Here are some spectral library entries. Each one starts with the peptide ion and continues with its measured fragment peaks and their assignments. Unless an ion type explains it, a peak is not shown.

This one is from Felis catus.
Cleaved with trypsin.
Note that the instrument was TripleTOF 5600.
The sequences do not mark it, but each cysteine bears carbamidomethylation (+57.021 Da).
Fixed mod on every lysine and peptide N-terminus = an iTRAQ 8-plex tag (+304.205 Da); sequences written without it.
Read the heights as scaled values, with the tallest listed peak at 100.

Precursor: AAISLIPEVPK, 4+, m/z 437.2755
173.126 13 int. IS-CO
201.123 11 int. IS
227.103 73 int. PE
305.209 23 whole tag
376.245 81 b1
419.296 12 a2
447.283 100 b2
451.316 90 y1
548.366 88 y2
629.392 64 b4-H2O
647.398 52 b4
742.477 28 b5-H2O
760.485 26 b5
Match probability: 0.99

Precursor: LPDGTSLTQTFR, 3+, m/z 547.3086
158.092 12 y1-NH3
175.119 30 y1
270.108 10 int. PDG
305.212 24 whole tag
322.191 14 y2
390.298 15 a1
418.297 100 b1
423.240 18 y3
551.292 19 y4
652.348 47 y5
765.429 15 y6
852.462 17 y7
Match probability: 0.90